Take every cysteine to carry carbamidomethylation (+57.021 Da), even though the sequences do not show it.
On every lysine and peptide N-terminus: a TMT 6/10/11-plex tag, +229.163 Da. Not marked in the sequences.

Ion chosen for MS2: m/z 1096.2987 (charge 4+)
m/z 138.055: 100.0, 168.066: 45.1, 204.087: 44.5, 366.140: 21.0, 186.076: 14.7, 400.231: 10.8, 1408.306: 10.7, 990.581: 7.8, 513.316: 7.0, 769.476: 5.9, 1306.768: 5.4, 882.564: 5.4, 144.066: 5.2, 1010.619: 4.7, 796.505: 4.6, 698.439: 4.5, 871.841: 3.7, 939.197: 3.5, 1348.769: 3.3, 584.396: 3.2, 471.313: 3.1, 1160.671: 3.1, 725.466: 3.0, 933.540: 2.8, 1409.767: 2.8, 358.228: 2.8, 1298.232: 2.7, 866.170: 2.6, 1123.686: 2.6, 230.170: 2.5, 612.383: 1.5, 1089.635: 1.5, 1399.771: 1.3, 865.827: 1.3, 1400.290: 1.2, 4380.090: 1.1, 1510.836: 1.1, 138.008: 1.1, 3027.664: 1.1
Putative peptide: QLINALQINNTAVGHALVLPAGR, glycosylated (about 1769 Da of glycan, composition uncertain), taking the precursor as the M+1 isotope peak
Confidence in the match: 90%
Measured neutral mass: 4381.166 Da
Peak identities: 138.055 oxonium HexNAc fragment, 144.066 oxonium HexNAc fragment, 168.066 oxonium HexNAc-2H2O, 186.076 oxonium HexNAc-H2O, 204.087 oxonium HexNAc, 230.170 cleaved tag, 358.228 b1, 366.140 oxonium HexHexNAc, 400.231 y4, 471.313 b2, 513.316 y5, 584.396 b3, 612.383 y6, 698.439 b4, 725.466 y7, 769.476 b5, 796.505 y8, 882.564 b6, 939.197 Y1 3+, 990.581 y10, 1010.619 b7, 1306.768 Y0 2+, 1408.306 Y1 2+

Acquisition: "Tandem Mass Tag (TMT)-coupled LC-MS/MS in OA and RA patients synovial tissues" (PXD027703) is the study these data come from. Sample species: Homo sapiens. Experimental condition: run type: fraction series; material: synovial tissue; mixed groups: rheumatoid arthritis pools and osteoarthritis pools; extract: high pH reversed-phase peptide fraction. The proteins were cleaved with trypsin. MS instrument: Q Exactive | fragmentation: HCD.